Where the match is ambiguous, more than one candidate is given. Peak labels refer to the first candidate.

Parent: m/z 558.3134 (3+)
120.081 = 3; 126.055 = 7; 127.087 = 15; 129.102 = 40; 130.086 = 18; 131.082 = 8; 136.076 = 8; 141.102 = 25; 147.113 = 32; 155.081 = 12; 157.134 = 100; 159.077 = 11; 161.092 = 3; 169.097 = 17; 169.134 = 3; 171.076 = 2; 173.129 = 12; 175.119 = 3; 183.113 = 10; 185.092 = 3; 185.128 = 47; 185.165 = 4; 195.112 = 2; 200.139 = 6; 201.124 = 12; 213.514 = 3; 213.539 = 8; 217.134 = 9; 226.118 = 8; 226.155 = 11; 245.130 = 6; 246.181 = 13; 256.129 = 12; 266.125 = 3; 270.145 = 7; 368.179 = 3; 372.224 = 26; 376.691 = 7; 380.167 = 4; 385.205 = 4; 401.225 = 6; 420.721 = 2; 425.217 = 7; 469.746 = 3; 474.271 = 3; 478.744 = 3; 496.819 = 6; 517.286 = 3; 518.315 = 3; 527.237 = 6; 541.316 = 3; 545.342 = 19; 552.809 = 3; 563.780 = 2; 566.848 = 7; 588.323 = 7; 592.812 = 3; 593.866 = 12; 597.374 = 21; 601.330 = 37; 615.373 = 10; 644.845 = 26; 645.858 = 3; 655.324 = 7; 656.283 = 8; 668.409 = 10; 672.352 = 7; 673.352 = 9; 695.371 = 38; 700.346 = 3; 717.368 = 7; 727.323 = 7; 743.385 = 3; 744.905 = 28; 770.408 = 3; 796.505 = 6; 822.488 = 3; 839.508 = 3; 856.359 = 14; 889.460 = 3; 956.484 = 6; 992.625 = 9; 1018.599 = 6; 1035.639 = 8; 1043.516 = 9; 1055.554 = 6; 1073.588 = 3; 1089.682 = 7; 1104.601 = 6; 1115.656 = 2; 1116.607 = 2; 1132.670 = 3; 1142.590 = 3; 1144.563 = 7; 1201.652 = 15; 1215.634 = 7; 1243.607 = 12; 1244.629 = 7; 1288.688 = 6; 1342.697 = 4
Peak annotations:
157.134  a2+
185.128  b2+
129.102  y1-H2O+
695.371  y13++
601.330  y11++
147.113  y1+
744.905  y14++
644.845  y12++
130.086  y1-NH3+
1201.652  y11+
246.181  y2+
1104.601  y10+
1288.688  y12+
385.205  int(VTSP)
592.812  y11-NH3++
552.809  y10++
Interpretation: AIVTSPSGQRTESLVK
Estimated confidence: 0.90
Could also be: none found
Modifications: none | Formula: C71H125N21O25 | Theoretical neutral mass: 1671.9155 Da | Error: +1.7 ppm | Explained intensity: 41% | Protein: Uncharacterized protein (DPMN_118122, A0A9D4JN80) | Position in protein: 2524-2539 | Taxon: Dreissena polymorpha | Residues the ladder does not order: A1-I2, S7-L14

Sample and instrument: The sample material stems from Dreissena polymorpha. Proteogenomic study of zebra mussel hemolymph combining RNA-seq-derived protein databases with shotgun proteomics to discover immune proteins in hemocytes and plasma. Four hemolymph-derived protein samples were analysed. Protein cleavage by trypsin. Spectra from Q Exactive.